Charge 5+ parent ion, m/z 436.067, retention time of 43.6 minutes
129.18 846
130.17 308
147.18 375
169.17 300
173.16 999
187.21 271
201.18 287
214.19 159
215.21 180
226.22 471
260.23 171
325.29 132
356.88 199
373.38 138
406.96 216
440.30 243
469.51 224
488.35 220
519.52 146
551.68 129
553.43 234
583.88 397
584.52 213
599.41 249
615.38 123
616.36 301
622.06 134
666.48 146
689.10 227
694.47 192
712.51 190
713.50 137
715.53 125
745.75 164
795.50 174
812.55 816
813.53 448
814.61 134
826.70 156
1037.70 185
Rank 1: LTVNPGTKSKLPKPVQDLIK
Est. probability: 99%
Mods: none; Elemental formula: C99H174N26O28; Monoisotopic mass: 2175.2991 Da; Matched intensity: 52%; Bond coverage: 12 of 19; Species: Homo sapiens; Neutral mass: 2175.299 Da
Matched peaks:
| m/z | ion |
|---|---|
| 147.18 | y1 |
| 260.23 | y2 |
| 373.38 | y3 |
| 488.35 | y4 |
| 616.36 | y5 |
| 715.53 | y6 |
| 812.55 | y7 |
| 1037.70 | y9 |
| 519.52 | y9²⁺ |
| 826.70 | y15²⁺ |
| 551.68 | y15³⁺ |
| 583.88 | y16³⁺ |
| 622.06 | y17³⁺ |
| 215.21 | b2 |
| 129.18 | y1-H2O |
| 599.41 | y5-NH3 |
| 795.50 | y7-NH3 |
| 666.48 | b7-NH3 |
| 187.21 | a2 or y3²⁺ |
| 813.53 | y7 isotope |

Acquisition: The sample material stems from Homo sapiens. Sample conditions: strain: HEK293T; material: cells; extract: GFP-Trap immunoprecipitate, on-bead tryptic digest. Proteins were subjected to digestion with trypsin. These are HCD spectra acquired on Orbitrap Fusion. Fragments were measured at unit resolution, so match them within 0.5 m/z.